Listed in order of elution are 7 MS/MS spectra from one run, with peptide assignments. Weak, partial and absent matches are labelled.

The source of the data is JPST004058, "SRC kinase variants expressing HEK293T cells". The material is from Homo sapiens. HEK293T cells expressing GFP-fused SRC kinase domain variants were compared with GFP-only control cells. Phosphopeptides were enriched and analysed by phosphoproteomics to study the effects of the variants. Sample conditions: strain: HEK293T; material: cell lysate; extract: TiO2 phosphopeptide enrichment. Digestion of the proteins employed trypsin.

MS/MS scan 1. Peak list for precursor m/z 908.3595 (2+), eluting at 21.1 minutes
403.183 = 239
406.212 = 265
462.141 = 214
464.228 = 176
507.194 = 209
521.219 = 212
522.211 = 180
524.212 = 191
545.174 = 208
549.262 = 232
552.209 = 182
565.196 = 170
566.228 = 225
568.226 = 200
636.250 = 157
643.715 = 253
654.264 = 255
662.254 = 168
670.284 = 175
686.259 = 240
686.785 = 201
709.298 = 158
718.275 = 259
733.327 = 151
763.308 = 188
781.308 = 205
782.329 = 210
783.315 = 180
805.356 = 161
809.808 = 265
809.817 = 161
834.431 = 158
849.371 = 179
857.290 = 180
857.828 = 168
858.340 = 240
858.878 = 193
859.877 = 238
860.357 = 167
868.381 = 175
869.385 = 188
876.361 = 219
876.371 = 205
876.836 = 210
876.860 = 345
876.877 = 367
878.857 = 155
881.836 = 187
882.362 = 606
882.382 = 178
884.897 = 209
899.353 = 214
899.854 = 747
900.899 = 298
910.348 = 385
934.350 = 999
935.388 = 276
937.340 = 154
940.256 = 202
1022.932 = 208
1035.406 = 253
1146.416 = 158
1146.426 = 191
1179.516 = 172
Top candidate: TPM(ox)YGSQTPMY(ph)GSGSR
How sure: moderate, 75%
Alternative assignments: TPM(ox)YGSQTPMYGS(ph)GSR (very low, 10%); other (very low, 15%)
Matched peaks (best match):
403.183 = 239 none
406.212 = 265 y4
462.141 = 214 none
464.228 = 176 none
507.194 = 209 none
521.219 = 212 none
522.211 = 180 none
524.212 = 191 none
545.174 = 208 none
549.262 = 232 none
552.209 = 182 int(PM(ox)YGS)
565.196 = 170 none
566.228 = 225 b5
568.226 = 200 none
636.250 = 157 none
643.715 = 253 none
654.264 = 255 y12++
662.254 = 168 none
670.284 = 175 none
686.259 = 240 none
686.785 = 201 none
709.298 = 158 none
718.275 = 259 none
733.327 = 151 none
763.308 = 188 b7-H2O
781.308 = 205 b7
782.329 = 210 none
783.315 = 180 none
805.356 = 161 none
809.808 = 265 none
809.817 = 161 none
834.431 = 158 none
849.371 = 179 none
857.290 = 180 none
857.828 = 168 y15++
858.340 = 240 none
858.878 = 193 none
859.877 = 238 none
860.357 = 167 none
868.381 = 175 none
869.385 = 188 none
876.361 = 219 precursor-CH4SO++
876.371 = 205 none
876.836 = 210 none
876.860 = 345 precursor-CH4SO++ isotope
876.877 = 367 none
878.857 = 155 none
881.836 = 187 none
882.362 = 606 b8
882.382 = 178 none
884.897 = 209 none
899.353 = 214 precursor-H2O++
899.854 = 747 precursor-NH3++
900.899 = 298 none
910.348 = 385 none
934.350 = 999 y8
935.388 = 276 none
937.340 = 154 none
940.256 = 202 none
1022.932 = 208 none
1035.406 = 253 y9
1146.416 = 158 none
1146.426 = 191 y10-NH3
1179.516 = 172 none

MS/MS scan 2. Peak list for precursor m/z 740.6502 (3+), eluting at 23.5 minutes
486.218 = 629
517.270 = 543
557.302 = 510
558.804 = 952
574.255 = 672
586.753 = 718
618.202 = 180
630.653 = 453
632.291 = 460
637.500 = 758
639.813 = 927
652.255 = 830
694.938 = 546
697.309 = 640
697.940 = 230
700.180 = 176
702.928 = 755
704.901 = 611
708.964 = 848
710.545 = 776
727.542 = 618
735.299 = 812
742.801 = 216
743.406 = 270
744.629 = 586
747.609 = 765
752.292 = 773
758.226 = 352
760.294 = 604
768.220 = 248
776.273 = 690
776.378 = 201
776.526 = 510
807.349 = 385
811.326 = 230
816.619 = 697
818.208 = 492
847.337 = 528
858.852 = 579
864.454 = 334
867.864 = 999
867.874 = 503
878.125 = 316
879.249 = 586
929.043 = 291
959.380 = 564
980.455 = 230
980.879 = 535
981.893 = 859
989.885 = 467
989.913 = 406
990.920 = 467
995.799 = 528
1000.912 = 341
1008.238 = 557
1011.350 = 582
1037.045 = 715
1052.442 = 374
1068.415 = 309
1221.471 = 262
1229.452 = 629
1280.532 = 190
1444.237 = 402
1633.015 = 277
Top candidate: LQEDPNY(ph)S(ph)PQRFPNAQR
How sure: high, 85%
Alternative assignments: other (very low, 15%)
Matched peaks:
486.218 = 629 b4
517.270 = 543 none
557.302 = 510 y9++
558.804 = 952 none
574.255 = 672 none
586.753 = 718 none
618.202 = 180 none
630.653 = 453 none
632.291 = 460 y10-NH3++
637.500 = 758 none
639.813 = 927 none
652.255 = 830 none
694.938 = 546 none
697.309 = 640 b6
697.940 = 230 none
700.180 = 176 none
702.928 = 755 none
704.901 = 611 none
708.964 = 848 none
710.545 = 776 none
727.542 = 618 none
735.299 = 812 none
742.801 = 216 none
743.406 = 270 none
744.629 = 586 none
747.609 = 765 none
752.292 = 773 none
758.226 = 352 none
760.294 = 604 none
768.220 = 248 none
776.273 = 690 none
776.378 = 201 none
776.526 = 510 none
807.349 = 385 none
811.326 = 230 none
816.619 = 697 none
818.208 = 492 none
847.337 = 528 none
858.852 = 579 y13-H2O++
864.454 = 334 none
867.864 = 999 y13++
867.874 = 503 none
878.125 = 316 none
879.249 = 586 none
929.043 = 291 none
959.380 = 564 b15++
980.455 = 230 none
980.879 = 535 y15-H2O++
981.893 = 859 none
989.885 = 467 y15++
989.913 = 406 none
990.920 = 467 none
995.799 = 528 none
1000.912 = 341 none
1008.238 = 557 none
1011.350 = 582 none
1037.045 = 715 none
1052.442 = 374 none
1068.415 = 309 none
1221.471 = 262 none
1229.452 = 629 none
1280.532 = 190 none
1444.237 = 402 none
1633.015 = 277 none

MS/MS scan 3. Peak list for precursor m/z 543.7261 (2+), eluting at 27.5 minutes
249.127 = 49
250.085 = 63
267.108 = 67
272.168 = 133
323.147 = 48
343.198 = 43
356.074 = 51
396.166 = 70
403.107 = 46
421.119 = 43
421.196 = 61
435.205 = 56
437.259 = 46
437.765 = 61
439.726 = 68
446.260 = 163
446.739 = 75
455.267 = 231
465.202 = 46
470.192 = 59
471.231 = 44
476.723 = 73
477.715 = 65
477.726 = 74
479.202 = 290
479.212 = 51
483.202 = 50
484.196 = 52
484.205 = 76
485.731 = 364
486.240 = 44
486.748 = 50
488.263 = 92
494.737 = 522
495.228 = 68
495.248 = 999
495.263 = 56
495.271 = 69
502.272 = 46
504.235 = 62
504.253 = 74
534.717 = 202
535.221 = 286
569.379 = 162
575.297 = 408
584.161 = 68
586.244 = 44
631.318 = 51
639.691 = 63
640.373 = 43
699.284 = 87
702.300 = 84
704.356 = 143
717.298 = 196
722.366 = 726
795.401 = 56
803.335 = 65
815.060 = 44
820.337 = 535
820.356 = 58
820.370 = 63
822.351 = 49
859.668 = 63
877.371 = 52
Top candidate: EHFSFS(ph)PR
How sure: high, 95%
Alternative assignments: none
Matched peaks:
249.127 = 49 none
250.085 = 63 none
267.108 = 67 b2
272.168 = 133 y2
323.147 = 48 none
343.198 = 43 none
356.074 = 51 none
396.166 = 70 b3-H2O
403.107 = 46 none
421.119 = 43 none
421.196 = 61 none
435.205 = 56 none
437.259 = 46 none
437.765 = 61 none
439.726 = 68 none
446.260 = 163 none
446.739 = 75 none
455.267 = 231 none
465.202 = 46 none
470.192 = 59 y7-H2O++
471.231 = 44 none
476.723 = 73 none
477.715 = 65 none
477.726 = 74 none
479.202 = 290 y7++
479.212 = 51 none
483.202 = 50 b4-H2O
484.196 = 52 none
484.205 = 76 none
485.731 = 364 none
486.240 = 44 none
486.748 = 50 none
488.263 = 92 y4-H3PO4
494.737 = 522 precursor-H3PO4++
495.228 = 68 none
495.248 = 999 none
495.263 = 56 none
495.271 = 69 none
502.272 = 46 none
504.235 = 62 none
504.253 = 74 none
534.717 = 202 precursor-H2O++
535.221 = 286 none
569.379 = 162 none
575.297 = 408 y5-H3PO4
584.161 = 68 none
586.244 = 44 y4
631.318 = 51 none
639.691 = 63 none
640.373 = 43 none
699.284 = 87 none
702.300 = 84 none
704.356 = 143 none
717.298 = 196 b6-H3PO4
722.366 = 726 y6-H3PO4
795.401 = 56 none
803.335 = 65 none
815.060 = 44 none
820.337 = 535 y6
820.356 = 58 none
820.370 = 63 none
822.351 = 49 none
859.668 = 63 none
877.371 = 52 none

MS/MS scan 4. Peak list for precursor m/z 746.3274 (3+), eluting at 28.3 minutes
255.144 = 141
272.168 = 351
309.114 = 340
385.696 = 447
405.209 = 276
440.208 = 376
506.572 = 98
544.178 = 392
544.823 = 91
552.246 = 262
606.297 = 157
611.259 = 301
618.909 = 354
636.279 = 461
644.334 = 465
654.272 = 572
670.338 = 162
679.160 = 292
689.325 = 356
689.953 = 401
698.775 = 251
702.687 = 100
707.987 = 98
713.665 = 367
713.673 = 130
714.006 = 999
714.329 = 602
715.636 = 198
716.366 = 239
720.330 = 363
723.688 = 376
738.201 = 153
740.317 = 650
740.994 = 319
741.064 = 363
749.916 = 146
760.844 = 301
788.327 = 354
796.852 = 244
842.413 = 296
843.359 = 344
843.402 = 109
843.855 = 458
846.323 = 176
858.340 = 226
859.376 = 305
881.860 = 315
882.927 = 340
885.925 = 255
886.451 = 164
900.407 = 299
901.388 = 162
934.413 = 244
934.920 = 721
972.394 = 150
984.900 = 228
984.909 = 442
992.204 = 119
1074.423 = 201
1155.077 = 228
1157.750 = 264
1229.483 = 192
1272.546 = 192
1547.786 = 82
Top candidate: YLQAHTQSVY(ph)NYHLS(ph)PR
How sure: low, 45%
Alternative assignments: YLQAHTQSVYNY(ph)HLS(ph)PR (very low, 35%); other (very low, 20%)
Matched peaks (best match):
255.144 = 141 y2-NH3
272.168 = 351 y2
309.114 = 340 none
385.696 = 447 none
405.209 = 276 b3
440.208 = 376 none
506.572 = 98 none
544.178 = 392 int(SVY(ph)N)
544.823 = 91 none
552.246 = 262 y4
606.297 = 157 none
611.259 = 301 none
618.909 = 354 none
636.279 = 461 b10++
644.334 = 465 none
654.272 = 572 y15+++
670.338 = 162 none
679.160 = 292 none
689.325 = 356 y5
689.953 = 401 none
698.775 = 251 none
702.687 = 100 none
707.987 = 98 none
713.665 = 367 precursor-H3PO4+++
713.673 = 130 none
714.006 = 999 none
714.329 = 602 none
715.636 = 198 none
716.366 = 239 none
720.330 = 363 none
723.688 = 376 none
738.201 = 153 none
740.317 = 650 precursor-H2O+++
740.994 = 319 none
741.064 = 363 none
749.916 = 146 none
760.844 = 301 none
788.327 = 354 none
796.852 = 244 none
842.413 = 296 b7
843.359 = 344 b13++
843.402 = 109 none
843.855 = 458 b13++ isotope
846.323 = 176 none
858.340 = 226 none
859.376 = 305 none
881.860 = 315 none
882.927 = 340 none
885.925 = 255 none
886.451 = 164 none
900.407 = 299 none
901.388 = 162 none
934.413 = 244 b15-H3PO4++
934.920 = 721 none
972.394 = 150 y15-NH3++
984.900 = 228 none
984.909 = 442 none
992.204 = 119 none
1074.423 = 201 none
1155.077 = 228 none
1157.750 = 264 none
1229.483 = 192 none
1272.546 = 192 none
1547.786 = 82 none

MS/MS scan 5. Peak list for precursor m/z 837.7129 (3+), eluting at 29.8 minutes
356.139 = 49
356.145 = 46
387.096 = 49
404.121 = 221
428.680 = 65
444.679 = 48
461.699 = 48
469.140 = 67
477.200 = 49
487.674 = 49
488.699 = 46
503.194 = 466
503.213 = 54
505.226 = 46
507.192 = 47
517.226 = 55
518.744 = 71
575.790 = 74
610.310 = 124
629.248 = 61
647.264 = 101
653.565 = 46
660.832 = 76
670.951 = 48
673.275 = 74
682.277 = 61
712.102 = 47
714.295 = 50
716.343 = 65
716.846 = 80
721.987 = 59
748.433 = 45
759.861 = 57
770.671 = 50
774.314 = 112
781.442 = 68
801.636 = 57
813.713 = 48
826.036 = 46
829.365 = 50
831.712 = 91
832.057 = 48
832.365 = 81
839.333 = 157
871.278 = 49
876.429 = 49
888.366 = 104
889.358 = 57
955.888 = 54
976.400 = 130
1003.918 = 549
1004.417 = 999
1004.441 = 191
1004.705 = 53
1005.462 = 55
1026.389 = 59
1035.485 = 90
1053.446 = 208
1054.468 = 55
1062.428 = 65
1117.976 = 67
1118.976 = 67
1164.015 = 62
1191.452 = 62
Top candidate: NAEDVQHQILATESSNQEY(ph)VR
How sure: high, 90%
Alternative assignments: none
Matched peaks:
356.139 = 49 none
356.145 = 46 none
387.096 = 49 none
404.121 = 221 none
428.680 = 65 none
444.679 = 48 y6++
461.699 = 48 b8++
469.140 = 67 none
477.200 = 49 none
487.674 = 49 none
488.699 = 46 none
503.194 = 466 none
503.213 = 54 none
505.226 = 46 none
507.192 = 47 none
517.226 = 55 y3
518.744 = 71 none
575.790 = 74 none
610.310 = 124 b11++
629.248 = 61 none
647.264 = 101 none
653.565 = 46 none
660.832 = 76 b12++
670.951 = 48 none
673.275 = 74 y11-H2O++
682.277 = 61 y11++
712.102 = 47 none
714.295 = 50 none
716.343 = 65 b13-H2O++
716.846 = 80 b13-NH3++
721.987 = 59 none
748.433 = 45 none
759.861 = 57 b14-H2O++
770.671 = 50 none
774.314 = 112 y5
781.442 = 68 none
801.636 = 57 none
813.713 = 48 none
826.036 = 46 none
829.365 = 50 none
831.712 = 91 precursor-H2O+++
832.057 = 48 none
832.365 = 81 none
839.333 = 157 none
871.278 = 49 none
876.429 = 49 none
888.366 = 104 y6
889.358 = 57 none
955.888 = 54 none
976.400 = 130 none
1003.918 = 549 none
1004.417 = 999 none
1004.441 = 191 none
1004.705 = 53 none
1005.462 = 55 none
1026.389 = 59 none
1035.485 = 90 b9
1053.446 = 208 none
1054.468 = 55 none
1062.428 = 65 y8
1117.976 = 67 none
1118.976 = 67 none
1164.015 = 62 none
1191.452 = 62 y9

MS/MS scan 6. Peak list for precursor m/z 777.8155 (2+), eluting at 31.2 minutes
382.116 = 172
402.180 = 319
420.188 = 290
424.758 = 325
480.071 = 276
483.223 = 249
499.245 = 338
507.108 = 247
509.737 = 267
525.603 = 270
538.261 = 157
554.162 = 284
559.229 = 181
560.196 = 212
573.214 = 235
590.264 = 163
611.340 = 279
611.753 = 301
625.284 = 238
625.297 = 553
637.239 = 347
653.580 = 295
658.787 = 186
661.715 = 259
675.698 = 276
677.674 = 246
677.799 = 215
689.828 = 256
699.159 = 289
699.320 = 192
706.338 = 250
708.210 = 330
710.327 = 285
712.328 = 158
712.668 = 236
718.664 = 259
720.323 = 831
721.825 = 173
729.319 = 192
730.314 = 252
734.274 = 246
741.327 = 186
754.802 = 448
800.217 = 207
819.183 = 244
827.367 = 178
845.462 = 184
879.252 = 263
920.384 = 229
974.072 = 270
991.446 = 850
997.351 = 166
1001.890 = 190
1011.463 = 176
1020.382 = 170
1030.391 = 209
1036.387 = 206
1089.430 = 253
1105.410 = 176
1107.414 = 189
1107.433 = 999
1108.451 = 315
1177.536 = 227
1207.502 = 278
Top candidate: C(cam)TSVS(ph)SLDSFESR
How sure: low, 55%
Alternative assignments: C(cam)TSVSS(ph)LDSFESR (very low, 30%)
Matched peaks (best match):
382.116 = 172 none
402.180 = 319 none
420.188 = 290 none
424.758 = 325 none
480.071 = 276 none
483.223 = 249 none
499.245 = 338 none
507.108 = 247 none
509.737 = 267 none
525.603 = 270 none
538.261 = 157 y4
554.162 = 284 none
559.229 = 181 none
560.196 = 212 none
573.214 = 235 none
590.264 = 163 none
611.340 = 279 none
611.753 = 301 none
625.284 = 238 none
625.297 = 553 y5
637.239 = 347 none
653.580 = 295 none
658.787 = 186 none
661.715 = 259 none
675.698 = 276 none
677.674 = 246 none
677.799 = 215 none
689.828 = 256 none
699.159 = 289 none
699.320 = 192 none
706.338 = 250 none
708.210 = 330 none
710.327 = 285 none
712.328 = 158 none
712.668 = 236 none
718.664 = 259 none
720.323 = 831 none
721.825 = 173 none
729.319 = 192 none
730.314 = 252 none
734.274 = 246 none
741.327 = 186 none
754.802 = 448 none
800.217 = 207 none
819.183 = 244 none
827.367 = 178 none
845.462 = 184 none
879.252 = 263 none
920.384 = 229 none
974.072 = 270 none
991.446 = 850 none
997.351 = 166 none
1001.890 = 190 none
1011.463 = 176 none
1020.382 = 170 none
1030.391 = 209 none
1036.387 = 206 none
1089.430 = 253 y9-H2O
1105.410 = 176 none
1107.414 = 189 none
1107.433 = 999 y9
1108.451 = 315 none
1177.536 = 227 none
1207.502 = 278 none

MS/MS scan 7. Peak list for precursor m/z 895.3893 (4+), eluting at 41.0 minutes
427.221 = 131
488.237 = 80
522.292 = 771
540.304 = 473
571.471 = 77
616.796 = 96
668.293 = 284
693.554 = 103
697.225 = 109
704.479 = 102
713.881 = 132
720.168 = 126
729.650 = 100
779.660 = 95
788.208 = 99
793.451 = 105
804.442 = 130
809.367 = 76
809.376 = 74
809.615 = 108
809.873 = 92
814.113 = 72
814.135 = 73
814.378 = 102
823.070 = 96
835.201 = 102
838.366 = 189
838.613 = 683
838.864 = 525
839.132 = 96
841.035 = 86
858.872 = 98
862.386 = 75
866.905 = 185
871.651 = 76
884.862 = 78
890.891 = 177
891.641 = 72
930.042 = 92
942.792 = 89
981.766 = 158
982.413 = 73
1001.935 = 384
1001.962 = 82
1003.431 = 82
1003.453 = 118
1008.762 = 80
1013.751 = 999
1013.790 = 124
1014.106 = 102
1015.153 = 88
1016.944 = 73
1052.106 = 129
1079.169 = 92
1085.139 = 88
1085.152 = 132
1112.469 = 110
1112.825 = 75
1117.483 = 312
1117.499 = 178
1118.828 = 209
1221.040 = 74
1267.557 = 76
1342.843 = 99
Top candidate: DLPTIPGVTS(ph)PSSDEPPMEASQSHLRNS(ph)PEDK
How sure: very low, 35%
Alternative assignments: DLPTIPGVTSPS(ph)SDEPPMEASQSHLRNS(ph)PEDK (very low, 5%); DLPTIPGVTSPSS(ph)DEPPMEASQSHLRNS(ph)PEDK (very low, 5%); other (low, 55%)
Matched peaks (best match):
427.221 = 131 b4
488.237 = 80 y4
522.292 = 771 b5-H2O
540.304 = 473 b5
571.471 = 77 none
616.796 = 96 none
668.293 = 284 y17+++
693.554 = 103 none
697.225 = 109 none
704.479 = 102 none
713.881 = 132 none
720.168 = 126 none
729.650 = 100 none
779.660 = 95 none
788.208 = 99 none
793.451 = 105 b8
804.442 = 130 none
809.367 = 76 none
809.376 = 74 none
809.615 = 108 none
809.873 = 92 none
814.113 = 72 none
814.135 = 73 none
814.378 = 102 none
823.070 = 96 none
835.201 = 102 none
838.366 = 189 y30++++
838.613 = 683 y30++++ isotope
838.864 = 525 y30++++ 2nd isotope
839.132 = 96 none
841.035 = 86 none
858.872 = 98 none
862.386 = 75 none
866.905 = 185 none
871.651 = 76 none
884.862 = 78 none
890.891 = 177 precursor-H2O++++
891.641 = 72 none
930.042 = 92 none
942.792 = 89 none
981.766 = 158 none
982.413 = 73 none
1001.935 = 384 y17++
1001.962 = 82 none
1003.431 = 82 none
1003.453 = 118 none
1008.762 = 80 none
1013.751 = 999 y27+++
1013.790 = 124 none
1014.106 = 102 none
1015.153 = 88 none
1016.944 = 73 none
1052.106 = 129 none
1079.169 = 92 none
1085.139 = 88 y29+++
1085.152 = 132 none
1112.469 = 110 none
1112.825 = 75 none
1117.483 = 312 y30+++
1117.499 = 178 none
1118.828 = 209 none
1221.040 = 74 none
1267.557 = 76 none
1342.843 = 99 none